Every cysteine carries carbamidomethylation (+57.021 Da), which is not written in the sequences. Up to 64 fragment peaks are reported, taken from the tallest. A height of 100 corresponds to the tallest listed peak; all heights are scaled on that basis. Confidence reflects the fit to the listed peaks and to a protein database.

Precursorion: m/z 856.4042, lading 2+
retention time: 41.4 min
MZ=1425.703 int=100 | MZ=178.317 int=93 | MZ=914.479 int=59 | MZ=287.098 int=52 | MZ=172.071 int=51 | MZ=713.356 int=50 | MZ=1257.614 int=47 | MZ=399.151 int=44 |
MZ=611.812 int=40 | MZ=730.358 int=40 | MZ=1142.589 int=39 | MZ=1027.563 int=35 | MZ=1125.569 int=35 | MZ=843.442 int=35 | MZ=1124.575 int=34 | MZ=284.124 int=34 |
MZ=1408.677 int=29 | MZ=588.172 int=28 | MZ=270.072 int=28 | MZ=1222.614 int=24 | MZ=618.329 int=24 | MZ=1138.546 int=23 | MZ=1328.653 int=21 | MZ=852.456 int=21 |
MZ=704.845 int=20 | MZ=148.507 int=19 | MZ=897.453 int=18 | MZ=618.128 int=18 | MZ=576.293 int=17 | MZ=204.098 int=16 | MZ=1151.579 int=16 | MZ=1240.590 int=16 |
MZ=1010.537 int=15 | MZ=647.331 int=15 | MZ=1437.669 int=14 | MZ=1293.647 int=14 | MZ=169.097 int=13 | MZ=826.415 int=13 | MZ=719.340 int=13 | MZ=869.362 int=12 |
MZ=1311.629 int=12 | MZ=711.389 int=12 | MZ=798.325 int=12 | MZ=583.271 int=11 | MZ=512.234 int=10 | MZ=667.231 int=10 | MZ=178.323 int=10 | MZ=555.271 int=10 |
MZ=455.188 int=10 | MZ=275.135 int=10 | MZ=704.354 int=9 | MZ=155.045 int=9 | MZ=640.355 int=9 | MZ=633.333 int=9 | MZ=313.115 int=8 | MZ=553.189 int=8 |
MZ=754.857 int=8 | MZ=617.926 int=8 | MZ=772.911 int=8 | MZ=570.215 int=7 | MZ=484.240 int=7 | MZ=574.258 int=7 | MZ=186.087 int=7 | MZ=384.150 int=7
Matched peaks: 155.05 = b(2)-17, 169.10 = int PA, 172.07 = b(2), 186.09 = y(2)-18, 204.10 = y(2), 270.07 = b(3)-17, 275.14 = y(3), 284.12 = int DPA, 287.10 = b(3), 384.15 = b(4), 399.15 = int DPAD, 455.19 = b(5), 512.23 = int PADDL, 553.19 = b(6)-17, 570.22 = b(6), 574.26 = y(7), 583.27 = int PADDLA, 667.23 = b(7)-18, 704.35 = y(15)-18^2+, 704.85 = y(15)-17^2+, 713.36 = y(15)^2+, 719.34 = b(15)^2+, 730.36 = y(8), 754.86 = b(16)^2+, 798.33 = b(8), 826.42 = y(9)-17, 843.44 = y(9), 869.36 = b(9), 897.45 = y(10)-17, 914.48 = y(10), 1010.54 = y(11)-17, 1027.56 = y(11), 1124.58 = y(12)-18, 1125.57 = y(12)-17, 1138.55 = b(11), 1142.59 = y(12), 1240.59 = y(13)-17, 1257.61 = y(13), 1311.63 = y(14)-17, 1328.65 = y(14), 1408.68 = y(15)-17, 1425.70 = y(15), 1437.67 = b(15)
Ranking: {"NGDPADDLALRGGGQAAN": "almost certain, 99%"}
PTMs: none
Chemical formula: C68H110N24O28
Theoretical neutral mass: 1710.7921 Da
Precursor mass error: +1.0 ppm
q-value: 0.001
Taxon: Homo sapiens
Peptide ends: one end was not made by the enzyme

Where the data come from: The sample derives from Homo sapiens. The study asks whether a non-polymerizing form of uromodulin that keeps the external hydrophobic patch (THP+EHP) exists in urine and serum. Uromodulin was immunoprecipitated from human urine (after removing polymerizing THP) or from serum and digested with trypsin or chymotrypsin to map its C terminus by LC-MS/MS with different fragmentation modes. Proteins were proteolysed with chymotrypsin. Fragmentation was carried out by HCD.